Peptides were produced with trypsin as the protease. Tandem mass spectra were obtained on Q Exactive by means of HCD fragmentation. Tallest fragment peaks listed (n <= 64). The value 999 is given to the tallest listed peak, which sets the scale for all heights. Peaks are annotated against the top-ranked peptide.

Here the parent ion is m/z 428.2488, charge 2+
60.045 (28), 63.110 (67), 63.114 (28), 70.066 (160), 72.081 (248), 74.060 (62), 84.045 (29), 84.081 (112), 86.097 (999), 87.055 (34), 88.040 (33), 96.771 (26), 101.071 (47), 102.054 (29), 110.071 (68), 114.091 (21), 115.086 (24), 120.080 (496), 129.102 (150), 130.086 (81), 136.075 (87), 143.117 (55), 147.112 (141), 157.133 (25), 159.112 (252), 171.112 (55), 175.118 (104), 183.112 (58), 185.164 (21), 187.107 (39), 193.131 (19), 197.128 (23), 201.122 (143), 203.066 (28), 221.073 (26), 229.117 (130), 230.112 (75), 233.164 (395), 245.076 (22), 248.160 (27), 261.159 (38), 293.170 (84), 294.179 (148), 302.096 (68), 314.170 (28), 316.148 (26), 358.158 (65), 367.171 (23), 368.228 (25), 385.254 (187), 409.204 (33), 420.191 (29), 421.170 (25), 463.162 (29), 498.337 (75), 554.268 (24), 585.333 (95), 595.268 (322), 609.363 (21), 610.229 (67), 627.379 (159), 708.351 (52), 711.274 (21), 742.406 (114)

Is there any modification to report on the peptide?
No.

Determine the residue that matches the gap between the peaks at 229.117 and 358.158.
Delta = 129.041; match: glutamate (E) (residue mass 129.043).

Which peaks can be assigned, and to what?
{"imm P": 70.066, "imm E-H2O": 84.045, "imm L/I": 86.097, "imm D": 88.040, "imm E": 102.054, "y1": 175.118, "a2": 201.122, "b2": 229.117, "b3": 358.158, "y3-NH3": 368.228, "y3": 385.254, "y4": 498.337, "y5-H2O": 609.363, "y5": 627.379, "y6": 742.406}

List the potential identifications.
LDELPIR
How sure: high
Lower-ranked matches: -

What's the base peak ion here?
The ion imm L/I gives the peak at m/z 86.097; it corresponds to the immonium ion of leucine or isoleucine.

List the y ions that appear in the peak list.
y1, y3, y4, y5 and y6.